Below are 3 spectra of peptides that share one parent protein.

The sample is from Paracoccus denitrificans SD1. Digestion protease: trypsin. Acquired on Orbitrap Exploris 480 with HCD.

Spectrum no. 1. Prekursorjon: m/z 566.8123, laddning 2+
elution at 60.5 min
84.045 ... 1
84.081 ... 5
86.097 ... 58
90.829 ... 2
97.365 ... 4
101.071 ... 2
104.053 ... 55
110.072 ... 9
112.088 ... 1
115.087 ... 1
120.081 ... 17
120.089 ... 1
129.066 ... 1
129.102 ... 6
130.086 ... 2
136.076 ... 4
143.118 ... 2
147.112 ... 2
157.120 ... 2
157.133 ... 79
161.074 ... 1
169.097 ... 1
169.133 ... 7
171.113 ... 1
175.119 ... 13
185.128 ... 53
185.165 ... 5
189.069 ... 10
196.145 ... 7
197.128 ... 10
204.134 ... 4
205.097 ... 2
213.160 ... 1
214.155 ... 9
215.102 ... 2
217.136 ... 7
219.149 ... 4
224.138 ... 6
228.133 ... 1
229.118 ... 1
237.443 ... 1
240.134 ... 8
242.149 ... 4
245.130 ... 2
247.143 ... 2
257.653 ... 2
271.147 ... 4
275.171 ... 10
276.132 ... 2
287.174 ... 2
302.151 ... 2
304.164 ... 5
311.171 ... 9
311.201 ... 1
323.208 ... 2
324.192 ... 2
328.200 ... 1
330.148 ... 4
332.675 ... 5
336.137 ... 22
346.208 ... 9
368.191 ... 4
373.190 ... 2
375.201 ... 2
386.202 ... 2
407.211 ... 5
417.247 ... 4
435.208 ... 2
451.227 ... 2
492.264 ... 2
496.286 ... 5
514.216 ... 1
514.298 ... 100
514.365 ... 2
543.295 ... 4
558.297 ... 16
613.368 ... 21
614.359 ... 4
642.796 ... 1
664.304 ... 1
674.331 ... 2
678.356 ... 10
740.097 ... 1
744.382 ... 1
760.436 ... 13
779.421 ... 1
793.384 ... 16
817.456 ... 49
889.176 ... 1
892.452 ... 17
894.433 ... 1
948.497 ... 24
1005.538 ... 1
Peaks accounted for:
  147.112 y1
  204.134 y2
  275.171 y3
  346.208 y4
  417.247 y5
  514.298 y6
  257.653 y6^2+
  613.368 y7
  760.436 y8
  817.456 y9
  948.497 y10
  185.128 b2
  373.190 b4
  129.102 y1-18
  130.086 y1-17
  328.200 y4-18
  157.133 a2
  558.297 prec-17^2+
  101.071 internal AG-28
  129.066 internal AG
  161.074 internal MG-28
  169.097 internal PA
  169.133 internal VP-28
  189.069 internal MG
  197.128 internal VP
  205.097 internal GF
  217.136 internal LM-28
  219.149 internal FV-28
  240.134 internal PAA
  245.130 internal LM
  247.143 internal FV
  302.151 internal LMG
  311.171 internal PAAA
  336.137 internal MGF
  368.191 internal PAAAG
  435.208 internal MGFV
  84.081 imm(K-17)
  86.097 imm(L/I)
  104.053 imm(M)
  120.081 imm(F)
Possible identities:
#1 ALMGFVPAAAGK, probability 0.99
Apparently also in the isolation window: QLVDLNFER, 2+, precursor 567.30. Ions: y1 175.119, b2 242.149, y2 304.164, y3 451.227, y5 678.356, y6 793.384, y7 892.452, y8 1005.538

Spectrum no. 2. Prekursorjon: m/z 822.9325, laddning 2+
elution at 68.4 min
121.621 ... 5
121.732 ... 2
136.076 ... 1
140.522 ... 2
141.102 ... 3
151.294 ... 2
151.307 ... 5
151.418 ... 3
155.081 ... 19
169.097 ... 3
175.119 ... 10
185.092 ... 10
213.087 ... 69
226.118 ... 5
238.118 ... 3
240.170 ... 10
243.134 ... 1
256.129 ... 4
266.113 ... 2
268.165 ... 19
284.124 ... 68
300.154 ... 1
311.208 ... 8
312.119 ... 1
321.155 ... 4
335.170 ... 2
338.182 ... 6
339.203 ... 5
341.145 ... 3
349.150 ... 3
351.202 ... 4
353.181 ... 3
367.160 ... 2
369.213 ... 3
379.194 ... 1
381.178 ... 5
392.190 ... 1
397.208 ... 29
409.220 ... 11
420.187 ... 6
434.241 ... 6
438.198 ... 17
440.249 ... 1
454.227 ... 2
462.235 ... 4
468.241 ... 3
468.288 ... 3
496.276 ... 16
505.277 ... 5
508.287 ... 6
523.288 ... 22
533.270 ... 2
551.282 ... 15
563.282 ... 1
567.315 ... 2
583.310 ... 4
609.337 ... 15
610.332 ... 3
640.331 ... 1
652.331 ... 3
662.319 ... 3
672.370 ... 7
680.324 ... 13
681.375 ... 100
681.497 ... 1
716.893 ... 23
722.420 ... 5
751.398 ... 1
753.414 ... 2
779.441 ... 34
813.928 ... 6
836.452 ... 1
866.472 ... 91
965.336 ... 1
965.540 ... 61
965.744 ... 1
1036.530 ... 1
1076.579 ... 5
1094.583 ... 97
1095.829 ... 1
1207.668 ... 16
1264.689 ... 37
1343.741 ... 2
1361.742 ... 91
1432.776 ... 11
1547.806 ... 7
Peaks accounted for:
  175.119 y1
  338.182 y2
  409.220 y3
  508.287 y4
  609.337 y5
  722.420 y6
  779.441 y7
  866.472 y8
  965.540 y9
  1094.583 y10
  1207.668 y11
  1264.689 y12
  1361.742 y13
  681.375 y13^2+
  1432.776 y14
  716.893 y14^2+
  1547.806 y15
  213.087 b2
  284.124 b3
  381.178 b4
  438.198 b5
  551.282 b6
  680.324 b7
  1036.530 b11
  321.155 y2-17
  392.190 y3-17
  1076.579 y10-18
  1343.741 y13-18
  672.370 y13-18^2+
  266.113 b3-18
  420.187 b5-18
  533.270 b6-18
  662.319 b7-18
  185.092 a2
  256.129 a3
  353.181 a4
  523.288 a6
  652.331 a7
  813.928 prec-18^2+
  141.102 internal AP-28
  155.081 internal PG
  169.097 internal AP
  226.118 internal APG
  243.134 internal IE
  268.165 internal PGI
  300.154 internal GIE
  339.203 internal APGI
  341.145 internal DAPG
  397.208 internal PGIE
  496.276 internal PGIEV
  583.310 internal PGIEVS
  136.076 imm(Y)
Possible identities:
#1 PDAPGIEVSGLTVAYR, probability 0.99

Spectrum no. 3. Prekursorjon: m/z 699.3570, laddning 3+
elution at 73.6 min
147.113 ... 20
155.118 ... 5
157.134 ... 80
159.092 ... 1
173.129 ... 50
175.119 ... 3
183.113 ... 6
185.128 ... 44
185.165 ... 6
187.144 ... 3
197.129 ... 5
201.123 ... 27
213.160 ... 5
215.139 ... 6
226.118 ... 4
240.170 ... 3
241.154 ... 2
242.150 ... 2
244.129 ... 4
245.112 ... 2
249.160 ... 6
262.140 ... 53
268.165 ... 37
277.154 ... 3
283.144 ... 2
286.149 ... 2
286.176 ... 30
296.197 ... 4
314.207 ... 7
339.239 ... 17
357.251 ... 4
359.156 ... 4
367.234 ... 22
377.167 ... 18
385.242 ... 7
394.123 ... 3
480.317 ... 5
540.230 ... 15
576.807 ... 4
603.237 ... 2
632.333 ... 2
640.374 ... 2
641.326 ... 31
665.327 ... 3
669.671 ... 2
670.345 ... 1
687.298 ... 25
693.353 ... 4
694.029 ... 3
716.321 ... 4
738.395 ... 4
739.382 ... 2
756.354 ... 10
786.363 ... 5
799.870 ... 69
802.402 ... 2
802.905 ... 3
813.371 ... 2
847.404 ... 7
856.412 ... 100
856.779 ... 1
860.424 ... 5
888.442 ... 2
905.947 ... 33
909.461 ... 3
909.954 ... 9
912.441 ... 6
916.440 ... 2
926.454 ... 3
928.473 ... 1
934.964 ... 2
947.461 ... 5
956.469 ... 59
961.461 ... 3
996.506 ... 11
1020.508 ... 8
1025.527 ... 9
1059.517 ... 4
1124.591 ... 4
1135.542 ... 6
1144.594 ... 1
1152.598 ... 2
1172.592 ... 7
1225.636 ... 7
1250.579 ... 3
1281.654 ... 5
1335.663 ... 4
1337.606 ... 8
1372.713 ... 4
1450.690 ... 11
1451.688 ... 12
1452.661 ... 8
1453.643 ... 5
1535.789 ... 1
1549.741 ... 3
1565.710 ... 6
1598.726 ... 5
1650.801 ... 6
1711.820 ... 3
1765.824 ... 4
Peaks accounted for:
  147.113 y1
  262.140 y2
  377.167 y3
  540.230 y4
  687.298 y5
  786.363 y6
  996.506 y8
  1152.598 y9
  576.807 y9^2+
  1281.654 y10
  641.326 y10^2+
  756.354 y12^2+
  1598.726 y13
  799.870 y13^2+
  1711.820 y14
  856.412 y14^2+
  905.947 y15^2+
  956.469 y16^2+
  185.128 b2
  286.176 b3
  385.242 b4
  244.129 y2-18
  245.112 y2-17
  359.156 y3-18
  847.404 y14-18^2+
  947.461 y16-18^2+
  268.165 b3-18
  367.234 b4-18
  480.317 b5-18
  926.454 b9-18
  157.134 a2
  357.251 a4
  693.353 prec-18^3+
  173.129 internal TV-28
  183.113 internal TV-18
  185.165 internal VL-28
  187.144 internal LT-28
  197.129 internal LT-18
  201.123 internal TV
  213.160 internal VL
  215.139 internal LT
  286.149 internal ER
  296.197 internal LTV-18
  314.207 internal LTV
  394.123 internal YDD
Possible identities:
#1 ALTVLSDDERPLVFYDDK, probability 0.99

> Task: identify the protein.
ABC transporter related protein (Pden_1258, A1B1G9).

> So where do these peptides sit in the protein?
PDAPGIEVSGLTVAYR (2-17), ALMGFVPAAAGK (52-63), ALTVLSDDERPLVFYDDK (260-277).

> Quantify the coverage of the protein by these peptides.
They cover 16% of the protein, 46 of its 289 residues.